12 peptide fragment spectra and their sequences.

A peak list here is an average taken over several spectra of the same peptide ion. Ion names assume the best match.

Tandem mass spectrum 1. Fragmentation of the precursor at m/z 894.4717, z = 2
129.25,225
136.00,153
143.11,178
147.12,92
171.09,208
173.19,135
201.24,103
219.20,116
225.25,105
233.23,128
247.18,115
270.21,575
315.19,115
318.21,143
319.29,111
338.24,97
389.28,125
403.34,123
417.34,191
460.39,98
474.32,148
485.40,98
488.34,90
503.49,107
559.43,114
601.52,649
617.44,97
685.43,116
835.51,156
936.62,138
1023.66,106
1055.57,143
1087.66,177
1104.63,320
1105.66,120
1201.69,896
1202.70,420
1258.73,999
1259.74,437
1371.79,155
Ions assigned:
| m/z | ion |
|---|---|
| 147.12 | y1 |
| 319.29 | y3 |
| 503.49 | y5 |
| 617.44 | y6 |
| 835.51 | y8 |
| 936.62 | y9 |
| 1104.63 | y11 |
| 1201.69 | y12 |
| 601.52 | y12(2+) |
| 1258.73 | y13 |
| 1371.79 | y14 |
| 171.09 | b2 |
| 270.21 | b3 |
| 417.34 | b4 |
| 129.25 | y1-H2O |
| 485.40 | y5-H2O |
| 1087.66 | y11-NH3 |
| 143.11 | a2 |
| 389.28 | a4 |
| 559.43 | a6 |
| 1105.66 | y11 iso1 |
| 1202.70 | y12 iso1 |
| 1259.74 | y13 iso1 |
Ranked matches:
  GIVFLGPPATSMNALGDK | 99%
Molecular formula: C80H130N20O24S
Backbone bonds with an ion: 12 of 17
Order not fixed by the main ion series: G1-I2, P8-A9, S11-M12, A14-L15, G16-D17

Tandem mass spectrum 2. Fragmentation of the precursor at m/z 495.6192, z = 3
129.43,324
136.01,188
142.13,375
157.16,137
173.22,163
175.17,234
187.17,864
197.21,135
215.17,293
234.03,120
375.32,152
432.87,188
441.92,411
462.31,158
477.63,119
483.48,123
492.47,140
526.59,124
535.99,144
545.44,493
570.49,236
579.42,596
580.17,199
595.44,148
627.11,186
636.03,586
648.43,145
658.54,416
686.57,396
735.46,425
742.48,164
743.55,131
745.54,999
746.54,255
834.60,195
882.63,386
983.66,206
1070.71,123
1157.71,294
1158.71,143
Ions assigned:
| m/z | ion |
|---|---|
| 175.17 | y1 |
| 375.32 | y3 |
| 545.44 | y5 |
| 658.54 | y6 |
| 745.54 | y7 |
| 882.63 | y8 |
| 441.92 | y8(2+) |
| 983.66 | y9 |
| 492.47 | y9(2+) |
| 1070.71 | y10 |
| 535.99 | y10(2+) |
| 1157.71 | y11 |
| 579.42 | y11(2+) |
| 636.03 | y12(2+) |
| 686.57 | y13(2+) |
| 215.17 | b2 |
| 157.16 | y1-H2O |
| 432.87 | y8-H2O(2+) |
| 483.48 | y9-H2O(2+) |
| 570.49 | y11-H2O(2+) |
| 627.11 | y12-H2O(2+) |
| 197.21 | b2-H2O |
| 187.17 | a2 |
| 746.54 | y7 iso1 |
| 1158.71 | y11 iso1 |
Ranked matches:
  ITISSTHSLGILSR | 99%
Molecular formula: C64H113N19O21
Backbone bonds with an ion: 11 of 13
Order not fixed by the main ion series: G10-I11, L12-S13

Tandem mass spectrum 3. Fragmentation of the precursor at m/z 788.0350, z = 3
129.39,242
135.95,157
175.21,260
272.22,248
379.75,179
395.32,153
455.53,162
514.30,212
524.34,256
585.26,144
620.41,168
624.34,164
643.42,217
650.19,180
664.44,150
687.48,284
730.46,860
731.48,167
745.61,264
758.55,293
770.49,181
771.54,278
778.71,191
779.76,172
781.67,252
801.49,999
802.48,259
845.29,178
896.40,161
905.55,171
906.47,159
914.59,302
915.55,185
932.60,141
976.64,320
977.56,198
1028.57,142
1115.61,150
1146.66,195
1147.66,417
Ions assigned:
| m/z | ion |
|---|---|
| 175.21 | y1 |
| 272.22 | y2 |
| 514.30 | y4 |
| 643.42 | y5 |
| 730.46 | y6 |
| 801.49 | y7 |
| 914.59 | y8 |
| 1028.57 | y9 |
| 1115.61 | y10 |
| 395.32 | b4 |
| 524.34 | b5 |
| 687.48 | b6 |
| 758.55 | b7 |
| 379.75 | b7(2+) |
| 932.60 | b9 |
| 1146.66 | b11 |
| 624.34 | b12(2+) |
| 781.67 | b15(2+) |
| 731.48 | y6 iso1 |
| 802.48 | y7 iso1 |
| 915.55 | y8 iso1 |
Ranked matches:
  HSAVEYASSVDTSNLASEQNPR | 99%
Molecular formula: C97H152N30O39
Backbone bonds with an ion: 15 of 21
Order not fixed by the main ion series: H1-V4, V10-D11, Q19-N20

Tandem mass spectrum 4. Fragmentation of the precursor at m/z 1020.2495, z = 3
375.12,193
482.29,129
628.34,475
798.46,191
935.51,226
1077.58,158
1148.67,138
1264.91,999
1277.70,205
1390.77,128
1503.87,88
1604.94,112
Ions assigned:
| m/z | ion |
|---|---|
| 798.46 | y8 |
| 935.51 | y9 |
| 1077.58 | y11 |
| 1148.67 | y12 |
| 1277.70 | y13 |
| 1390.77 | y14 |
| 1503.87 | y15 |
| 1604.94 | y16 |
| 628.34 | y6 or b6 |
| 1264.91 | y25(2+) or b25(2+) |
Ranked matches:
  GVFINPALVEPFGLTLIEAAAHGLPIVATK | 90%
Molecular formula: C145H232N34O38
Backbone bonds with an ion: 8 of 29
Order not fixed by the main ion series: G1-L14, G23-K30

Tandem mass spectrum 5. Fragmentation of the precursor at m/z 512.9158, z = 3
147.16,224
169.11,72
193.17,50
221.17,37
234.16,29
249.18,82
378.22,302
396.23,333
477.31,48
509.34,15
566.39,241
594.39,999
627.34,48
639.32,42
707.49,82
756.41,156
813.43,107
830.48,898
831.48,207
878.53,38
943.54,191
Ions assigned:
| m/z | ion |
|---|---|
| 147.16 | y1 |
| 830.48 | y7 |
| 943.54 | y8 |
| 396.23 | b3 |
| 594.39 | b5 |
| 707.49 | b6 |
| 756.41 | y6-NH3 |
| 813.43 | y7-NH3 |
| 249.18 | b2-H2O |
| 477.31 | b4-H2O |
| 566.39 | a5 |
| 378.22 | b3-H2O or y6-H2O(2+) |
| 831.48 | y7 iso1 |
Ranked matches:
  HEEVVIGQYDGYK | 90%
Molecular formula: C69H101N17O23
Backbone bonds with an ion: 4 of 12
Order not fixed by the main ion series: H1-E3, G7-Y12

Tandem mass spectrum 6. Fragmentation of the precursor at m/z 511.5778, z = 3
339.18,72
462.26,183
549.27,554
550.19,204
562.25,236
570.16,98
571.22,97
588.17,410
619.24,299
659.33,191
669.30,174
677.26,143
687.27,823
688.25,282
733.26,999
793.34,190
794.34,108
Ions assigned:
| m/z | ion |
|---|---|
| 562.25 | y6 |
| 619.24 | y7 |
| 733.26 | y9 |
| 588.17 | b5 |
| 687.27 | b6 |
| 570.16 | b5-H2O |
| 669.30 | b6-H2O |
| 659.33 | y14(2+) or a6 |
| 688.25 | b6 iso1 |
Ranked matches:
  KSNEEVLGGGGDGEGK | 90%
Molecular formula: C61H101N19O27
Backbone bonds with an ion: 5 of 15
Order not fixed by the main ion series: K1-E5, G11-K16

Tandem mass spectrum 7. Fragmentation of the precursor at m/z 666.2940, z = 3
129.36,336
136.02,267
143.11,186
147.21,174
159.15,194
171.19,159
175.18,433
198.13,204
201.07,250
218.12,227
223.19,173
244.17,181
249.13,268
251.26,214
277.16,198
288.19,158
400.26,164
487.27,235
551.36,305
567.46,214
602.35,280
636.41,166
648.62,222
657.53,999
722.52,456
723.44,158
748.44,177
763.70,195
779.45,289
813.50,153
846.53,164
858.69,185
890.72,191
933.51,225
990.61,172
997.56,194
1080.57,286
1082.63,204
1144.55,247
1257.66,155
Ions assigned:
| m/z | ion |
|---|---|
| 175.18 | y1 |
| 551.36 | y4 |
| 779.45 | y6 |
| 997.56 | y8 |
| 1144.55 | y9 |
| 1257.66 | y10 |
| 748.44 | y12(2+) |
| 890.72 | y15(2+) |
| 218.12 | b2 |
| 722.52 | b7-H2O |
| 657.53 | b12-H2O(2+) |
| 723.44 | b7-H2O iso1 |
Ranked matches:
  GC[Carbamidomethyl]AVNTHLFSMIDNM[Oxidation]DR | 90%
  GC[Carbamidomethyl]AVNTHLFSM[Oxidation]IDNMDR | 5%
These differ only in where the modification sits.
Molecular formula: C81H129N25O28S3
Backbone bonds with an ion: 8 of 16
Order not fixed by the main ion series: G1-C2, A3-N5, T6-H7, S10-M11, I12-D13, N14-D16

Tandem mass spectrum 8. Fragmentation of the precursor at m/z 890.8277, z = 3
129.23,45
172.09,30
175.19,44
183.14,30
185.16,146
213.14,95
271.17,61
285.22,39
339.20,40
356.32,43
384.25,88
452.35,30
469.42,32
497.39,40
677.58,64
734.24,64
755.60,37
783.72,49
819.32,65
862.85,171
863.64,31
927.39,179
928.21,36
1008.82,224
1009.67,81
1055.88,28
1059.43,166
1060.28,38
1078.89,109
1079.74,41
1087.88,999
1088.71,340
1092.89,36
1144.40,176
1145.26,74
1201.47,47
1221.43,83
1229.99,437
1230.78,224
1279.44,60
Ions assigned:
| m/z | ion |
|---|---|
| 175.19 | y1 |
| 677.58 | y13(2+) |
| 734.24 | y14(2+) |
| 783.72 | y15(2+) |
| 819.32 | y16(2+) |
| 862.85 | y17(2+) |
| 927.39 | y18(2+) |
| 1008.82 | y19(2+) |
| 1059.43 | y20(2+) |
| 1087.88 | y21(2+) |
| 1144.40 | y22(2+) |
| 1201.47 | y23(2+) |
| 1229.99 | y24(2+) |
| 1279.44 | y25(2+) |
| 213.14 | b2 |
| 384.25 | b4 |
| 185.16 | a2 |
| 356.32 | a4 |
| 469.42 | a5 |
| 1078.89 | b22(2+) or y21-H2O(2+) |
Ranked matches:
  IVGNIGTYESAVLGVANAGQLQALRR | 99%
Molecular formula: C116H196N36O36
Backbone bonds with an ion: 14 of 25
Order not fixed by the main ion series: G14-R25

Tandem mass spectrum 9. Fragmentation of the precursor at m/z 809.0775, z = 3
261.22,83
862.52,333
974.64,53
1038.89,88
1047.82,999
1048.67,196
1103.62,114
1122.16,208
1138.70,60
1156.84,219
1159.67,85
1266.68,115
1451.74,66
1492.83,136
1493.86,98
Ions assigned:
| m/z | ion |
|---|---|
| 862.52 | y8 |
| 1103.62 | y10 |
| 1266.68 | y11 |
| 1492.83 | y13 |
| 1047.82 | y18(2+) |
| 1156.84 | y20(2+) |
| 1159.67 | b10 |
| 1493.86 | y13 iso1 |
Ranked matches:
  LAFISMNRPEYLQDTDVVSAR | 90%
Molecular formula: C106H169N29O34S
Backbone bonds with an ion: 6 of 20
Order not fixed by the main ion series: A2-F3, I4-R8, P9-E10, L12-Q13, D14-R21

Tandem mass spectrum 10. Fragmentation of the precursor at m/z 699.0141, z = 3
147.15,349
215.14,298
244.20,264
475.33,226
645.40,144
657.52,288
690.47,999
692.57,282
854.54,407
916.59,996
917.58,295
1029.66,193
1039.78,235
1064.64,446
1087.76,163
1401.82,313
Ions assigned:
| m/z | ion |
|---|---|
| 147.15 | y1 |
| 690.47 | y6 |
| 916.59 | y8 |
| 1029.66 | y9 |
| 1401.82 | y14 |
| 215.14 | y3-H2O(2+) |
| 692.57 | y14-H2O(2+) |
| 917.58 | y8 iso1 |
Ranked matches:
  GDFSGMVSGGNGLIISGVYHK | 90%
Molecular formula: C92H143N25O29S
Backbone bonds with an ion: 5 of 20
Order not fixed by the main ion series: G1-V7, S8-G12, S16-H20

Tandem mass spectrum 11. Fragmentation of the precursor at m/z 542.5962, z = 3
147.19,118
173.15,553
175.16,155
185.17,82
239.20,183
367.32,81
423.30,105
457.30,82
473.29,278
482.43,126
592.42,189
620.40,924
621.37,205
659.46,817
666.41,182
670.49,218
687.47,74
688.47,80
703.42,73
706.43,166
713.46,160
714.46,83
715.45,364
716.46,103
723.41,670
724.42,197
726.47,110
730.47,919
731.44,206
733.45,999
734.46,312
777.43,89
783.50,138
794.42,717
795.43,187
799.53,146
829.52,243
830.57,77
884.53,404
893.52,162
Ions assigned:
| m/z | ion |
|---|---|
| 175.16 | y1 |
| 423.30 | y3 |
| 666.41 | y5 |
| 723.41 | y6 |
| 794.42 | y7 |
| 893.52 | y8 |
| 239.20 | b2 |
| 473.29 | b4 |
| 620.40 | b5 |
| 733.45 | b6 |
| 367.32 | b6(2+) |
| 726.47 | b13(2+) |
| 706.43 | y6-NH3 |
| 777.43 | y7-NH3 |
| 715.45 | b6-H2O |
| 621.37 | b5 iso1 |
| 716.46 | b6-H2O iso1 |
| 724.42 | y6 iso1 |
| 734.46 | b6 iso1 |
| 795.43 | y7 iso1 |
Ranked matches:
  HTAYFLVAGNEM[Oxidation]TR | 99%
Molecular formula: C71H108N20O22S
Backbone bonds with an ion: 9 of 13
Order not fixed by the main ion series: H1-T2, A3-Y4, N10-E11, M12-T13

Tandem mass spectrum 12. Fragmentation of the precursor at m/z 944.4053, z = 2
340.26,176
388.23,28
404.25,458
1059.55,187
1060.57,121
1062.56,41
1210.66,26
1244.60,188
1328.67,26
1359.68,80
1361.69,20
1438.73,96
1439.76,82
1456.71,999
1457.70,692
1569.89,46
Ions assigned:
| m/z | ion |
|---|---|
| 1059.55 | y9 |
| 1244.60 | y11 |
| 1359.68 | y12 |
| 1456.71 | y13 |
| 1569.89 | y14 |
| 1060.57 | b12 |
| 1438.73 | y13-H2O |
| 404.25 | a5 |
| 1439.76 | y13-H2O iso1 |
| 1457.70 | y13 iso1 |
Ranked matches:
  GGGM[Oxidation]IPDGQSSGC[Carbamidomethyl]LC[Carbamidomethyl]FTK | 90%
Molecular formula: C76H122N22O28S3
Backbone bonds with an ion: 6 of 17
Order not fixed by the main ion series: G1-M4, G8-Q9, S10-G12, C13-K18

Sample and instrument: Sample: Zea mays. Fragmented using HCD. Fragment m/z values are accurate only to about 0.5.